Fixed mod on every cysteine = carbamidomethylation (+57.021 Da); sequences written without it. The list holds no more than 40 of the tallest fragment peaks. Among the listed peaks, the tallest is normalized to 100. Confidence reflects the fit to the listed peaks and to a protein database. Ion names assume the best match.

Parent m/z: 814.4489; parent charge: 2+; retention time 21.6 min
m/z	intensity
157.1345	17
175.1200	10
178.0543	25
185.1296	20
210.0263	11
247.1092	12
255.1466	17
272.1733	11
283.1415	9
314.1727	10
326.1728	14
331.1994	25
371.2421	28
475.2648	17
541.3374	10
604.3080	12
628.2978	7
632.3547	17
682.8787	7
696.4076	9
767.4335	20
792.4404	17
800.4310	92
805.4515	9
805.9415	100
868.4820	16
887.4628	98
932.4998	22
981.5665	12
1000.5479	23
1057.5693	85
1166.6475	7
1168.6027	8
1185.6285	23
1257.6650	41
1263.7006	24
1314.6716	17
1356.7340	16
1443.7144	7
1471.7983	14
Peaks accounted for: 175.1200 (y1 +R), 272.1733 (y2 +P), 371.2421 (y3 +V), 696.4076 (y6 +PVE), 1471.7983 (y14), 932.4998 (b9), 1257.6650 (b12 +PVE), 1356.7340 (b13 +V), 255.1466 (y2-17), 805.4515 (prec-18^2), 805.9415 (prec-17^2), 326.1728 (int PVE)
Rank 1: RVGGATYQVPVEVPR [probable, 90%]
Mods: none
Calculated mass: 1626.8842 Da
Precursor error: -0.6 ppm
Share of listed intensity explained: 31%
From protein: Small ribosomal subunit protein uS7 (rpsG, Q1Q142)
Species: Kuenenia stuttgartiensis
Measured neutral mass: 1626.883 Da
Stretches of unproven order: V2-V9, P10-E12
Further peaks fit a co-eluting peptide: ALEEQGLSPVESVNR, 2+, precursor 814.42. Ions: 185.1296 (b2), 314.1727 (b3), 475.2648 (y4), 604.3080 (y5), 628.2978 (b6), 800.4310 (y7), 887.4628 (y8), 1000.5479 (y9), 1057.5693 (y10), 1185.6285 (y11), 1314.6716 (y12), 1443.7144 (y13)

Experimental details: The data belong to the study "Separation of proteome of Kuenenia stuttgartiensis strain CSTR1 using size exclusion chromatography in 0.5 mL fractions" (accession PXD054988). Origin (species): Candidatus Kuenenia stuttgartensis. The proteins underwent trypsin digestion. Which instrument and fragmentation? Orbitrap Fusion and HCD.